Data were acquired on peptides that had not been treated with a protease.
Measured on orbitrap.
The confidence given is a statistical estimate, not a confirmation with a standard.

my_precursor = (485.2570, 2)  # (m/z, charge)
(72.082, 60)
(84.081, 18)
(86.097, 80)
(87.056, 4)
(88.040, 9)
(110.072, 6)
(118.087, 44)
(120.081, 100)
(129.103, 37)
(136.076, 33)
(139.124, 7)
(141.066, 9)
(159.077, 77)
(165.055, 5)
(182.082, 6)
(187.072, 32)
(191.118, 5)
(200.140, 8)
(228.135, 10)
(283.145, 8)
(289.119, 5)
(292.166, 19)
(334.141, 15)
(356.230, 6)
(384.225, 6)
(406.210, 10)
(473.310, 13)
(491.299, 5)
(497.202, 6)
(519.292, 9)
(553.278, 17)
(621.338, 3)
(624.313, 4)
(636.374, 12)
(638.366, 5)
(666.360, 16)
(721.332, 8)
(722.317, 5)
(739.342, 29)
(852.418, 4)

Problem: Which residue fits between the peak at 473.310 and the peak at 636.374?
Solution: Gap 163.064: tyrosine (Y), residue mass 163.063.

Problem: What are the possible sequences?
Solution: DAFYKNIV - 0.99

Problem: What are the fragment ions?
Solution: y1 at 118.087; y4 at 473.310; y5 at 636.374; b2 at 187.072; b3 at 334.141; b4 at 497.202; b6 at 739.342; b7 at 852.418; b6-H2O at 721.332; b6-NH3 at 722.317; a1 at 88.040; a2 at 159.077; int(NI-CO) at 200.140; int(NI) at 228.135; int(YK) at 292.166; int(KNI) at 356.230; int(YKN) at 406.210; int(YKNI) at 519.292; int(FYKN) at 553.278; imm V at 72.082; imm K-NH3 at 84.081; imm L/I at 86.097; imm N at 87.056; imm F at 120.081; imm Y at 136.076